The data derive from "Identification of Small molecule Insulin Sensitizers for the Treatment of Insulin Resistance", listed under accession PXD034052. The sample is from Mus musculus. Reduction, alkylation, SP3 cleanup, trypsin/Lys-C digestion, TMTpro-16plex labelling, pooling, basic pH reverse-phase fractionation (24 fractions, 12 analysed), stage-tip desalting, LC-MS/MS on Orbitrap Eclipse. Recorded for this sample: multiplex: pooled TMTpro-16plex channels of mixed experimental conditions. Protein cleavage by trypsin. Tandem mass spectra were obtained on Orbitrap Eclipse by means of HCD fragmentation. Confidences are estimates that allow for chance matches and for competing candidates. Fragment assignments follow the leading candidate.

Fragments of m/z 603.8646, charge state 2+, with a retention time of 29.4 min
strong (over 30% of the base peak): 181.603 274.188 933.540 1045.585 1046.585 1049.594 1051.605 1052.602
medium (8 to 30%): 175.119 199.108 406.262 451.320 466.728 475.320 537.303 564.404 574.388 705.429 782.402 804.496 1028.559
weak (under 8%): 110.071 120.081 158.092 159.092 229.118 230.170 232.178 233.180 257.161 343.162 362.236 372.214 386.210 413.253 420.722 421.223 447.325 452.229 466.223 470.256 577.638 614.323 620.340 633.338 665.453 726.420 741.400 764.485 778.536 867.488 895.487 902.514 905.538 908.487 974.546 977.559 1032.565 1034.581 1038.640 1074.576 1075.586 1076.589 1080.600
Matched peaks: 175.119 is y1 | 274.188 is y2 | 633.338 is y5 | 362.236 is b1 | 475.320 is b2 | 574.388 is b3 | 705.429 is b4 | 804.496 is b5 | 933.540 is b6 | 158.092 is y1-NH3 | 257.161 is y2-NH3 | 447.325 is a2
Peptide call: (tmtpro)-GLVMVEVR
Assignment confidence: 99%
Close rivals: -
Modifications: a TMTpro tag on the N-terminus
Elemental formula: C47[13C]7H96N12[15N]2O14S
Calculated monoisotopic mass: 1205.7127 Da
Explained intensity: 26%
Cleavages seen: 7 of 7
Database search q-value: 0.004
From protein: Staphylococcal nuclease domain-containing protein 1 (Snd1, Q78PY7)
Organism: Mus musculus
Observed mass: 1205.715 Da
Specificity: one end was not made by the enzyme
Residues the ladder does not order: none